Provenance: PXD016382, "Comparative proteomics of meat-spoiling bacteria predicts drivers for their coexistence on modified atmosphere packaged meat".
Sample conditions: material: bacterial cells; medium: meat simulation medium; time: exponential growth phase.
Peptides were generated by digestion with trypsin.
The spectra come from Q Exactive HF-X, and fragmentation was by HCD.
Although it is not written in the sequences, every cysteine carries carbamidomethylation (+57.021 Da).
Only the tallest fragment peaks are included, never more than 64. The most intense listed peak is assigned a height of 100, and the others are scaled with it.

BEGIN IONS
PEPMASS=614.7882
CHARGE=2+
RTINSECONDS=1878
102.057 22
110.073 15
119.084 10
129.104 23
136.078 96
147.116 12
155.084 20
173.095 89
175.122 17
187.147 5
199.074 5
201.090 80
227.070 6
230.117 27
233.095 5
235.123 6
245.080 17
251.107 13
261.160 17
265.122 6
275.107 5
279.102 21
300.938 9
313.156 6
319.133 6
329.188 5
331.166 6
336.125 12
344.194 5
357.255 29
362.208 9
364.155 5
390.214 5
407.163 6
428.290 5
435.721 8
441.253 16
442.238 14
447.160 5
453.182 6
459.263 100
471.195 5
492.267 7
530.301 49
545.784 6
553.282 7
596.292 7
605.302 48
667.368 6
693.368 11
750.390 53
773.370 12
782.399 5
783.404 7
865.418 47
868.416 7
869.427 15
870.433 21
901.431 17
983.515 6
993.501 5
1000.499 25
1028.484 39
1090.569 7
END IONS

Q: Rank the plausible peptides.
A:
1. AEYDGYAPTNK (prob. 99%)

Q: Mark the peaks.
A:
ion	m/z
y4	459.263
Y immonium	136.078
a2	173.095
b2	201.090
y7	750.390
y5	530.301
y8	865.418
y9	1028.484
y1-H2O	129.104
E immonium	102.057
internal YD	279.102
y2	261.160
y4-H2O	441.253
y4-NH3	442.238
internal YD-CO	251.107
internal YDG	336.125
y1	147.116
y6	693.368
y3	362.208
internal PTN	313.156
internal DGYA	407.163
b3	364.155
y3-H2O	344.194

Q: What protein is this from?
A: Polyketide cyclase (CNY62_03600, A0A291BWF3, Brochothrix thermosphacta), residues 118 to 128.

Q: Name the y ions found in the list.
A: y1, y2, y3, y4, y5, y6, y7, y8 and y9.

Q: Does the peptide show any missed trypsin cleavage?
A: No missed sites.

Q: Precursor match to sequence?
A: Using the theoretical m/z of 614.7777, one obtains an error of +17.1 ppm.